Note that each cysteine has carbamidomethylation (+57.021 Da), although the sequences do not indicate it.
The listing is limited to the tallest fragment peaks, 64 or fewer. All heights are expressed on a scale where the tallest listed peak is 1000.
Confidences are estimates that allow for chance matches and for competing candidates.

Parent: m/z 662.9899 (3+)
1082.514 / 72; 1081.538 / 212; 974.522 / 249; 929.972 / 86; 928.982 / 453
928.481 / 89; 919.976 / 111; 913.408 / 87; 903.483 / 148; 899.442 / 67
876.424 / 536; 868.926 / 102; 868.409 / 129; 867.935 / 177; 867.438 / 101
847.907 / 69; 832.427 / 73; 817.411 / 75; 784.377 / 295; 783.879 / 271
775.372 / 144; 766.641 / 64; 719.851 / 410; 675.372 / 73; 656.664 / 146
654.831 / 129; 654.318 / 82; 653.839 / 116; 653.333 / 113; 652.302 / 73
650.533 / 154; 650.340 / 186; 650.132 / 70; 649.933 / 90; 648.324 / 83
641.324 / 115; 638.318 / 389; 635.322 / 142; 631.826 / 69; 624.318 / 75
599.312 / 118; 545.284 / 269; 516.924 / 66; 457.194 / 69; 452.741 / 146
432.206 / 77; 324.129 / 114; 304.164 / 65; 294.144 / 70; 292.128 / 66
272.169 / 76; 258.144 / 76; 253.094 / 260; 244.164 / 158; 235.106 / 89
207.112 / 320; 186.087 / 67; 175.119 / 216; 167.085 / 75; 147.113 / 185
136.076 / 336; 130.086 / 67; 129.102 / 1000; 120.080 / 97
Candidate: DHASIQM(+15.99)N(+0.98)VAEVDKVTGR [toss-up]; alternatively DHASIQM(+15.99)NVAEVDKVTGR at M+1 [long shot]
Fragment matches, assuming the first: 175.119 (y1 +R), 675.372 (y6), 903.483 (y8 +EV), 974.522 (y9 +A), 832.427 (y15++), 867.935 (y16++ +A), 253.094 (b2 +DH), 324.129 (b3 +A), 652.302 (b6 +SIQ), 272.169 (y5-NH3++)

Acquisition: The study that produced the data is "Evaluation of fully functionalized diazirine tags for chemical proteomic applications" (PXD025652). The sample is from Homo sapiens. Cleavage enzyme: trypsin. Tandem mass spectra were obtained on Orbitrap Fusion Lumos by means of HCD fragmentation.